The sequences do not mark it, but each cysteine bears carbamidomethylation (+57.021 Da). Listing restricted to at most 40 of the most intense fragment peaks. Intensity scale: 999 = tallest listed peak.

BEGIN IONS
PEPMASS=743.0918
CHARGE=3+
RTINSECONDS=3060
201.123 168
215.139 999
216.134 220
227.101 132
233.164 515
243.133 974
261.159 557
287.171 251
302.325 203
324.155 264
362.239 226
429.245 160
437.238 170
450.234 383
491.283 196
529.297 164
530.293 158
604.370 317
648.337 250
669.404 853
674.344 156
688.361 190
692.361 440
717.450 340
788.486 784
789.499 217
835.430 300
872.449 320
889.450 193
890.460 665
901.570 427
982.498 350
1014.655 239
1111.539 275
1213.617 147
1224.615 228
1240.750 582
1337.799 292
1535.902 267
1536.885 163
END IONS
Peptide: LETGKYPTPPELLAIIESKK - 99%
Formula: C103H171N23O31
Bonds covered: 12 of 19
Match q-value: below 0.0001
Organism: Giardia duodenalis
Neutral mass: 2226.254 Da
Order not shown by the fragments: L1-E2, T3-K5, P7-T8, P10-E11, S18-K20
Fragment ions: a2 at 215.139, int(SK) at 216.134, int(PE) at 227.101, b2 at 243.133, int(TGK) at 287.171, int(PPE) at 324.155, y3 at 362.239, int(PPEL) at 437.238, int(TGKY) at 450.234, y4 at 491.283, b5 at 529.297, y5 at 604.370, y12++ at 669.404, b6-H2O at 674.344, b6 at 692.361, y6 at 717.450, y7 at 788.486, b8-H2O at 872.449, b8 at 890.460, y8 at 901.570, y9 at 1014.655, b11 at 1213.617, y11 at 1240.750, y12 at 1337.799, y14 at 1535.902

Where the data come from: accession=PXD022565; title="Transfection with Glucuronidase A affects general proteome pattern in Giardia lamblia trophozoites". Derived from Giardia duodenalis assemblage B. Sample details: strain: WBC6; material: trophozoites; genotype: wild type (untransfected); medium: modified TYI-S-33. The digesting enzyme was trypsin. Data were collected with HCD fragmentation on Q Exactive HF.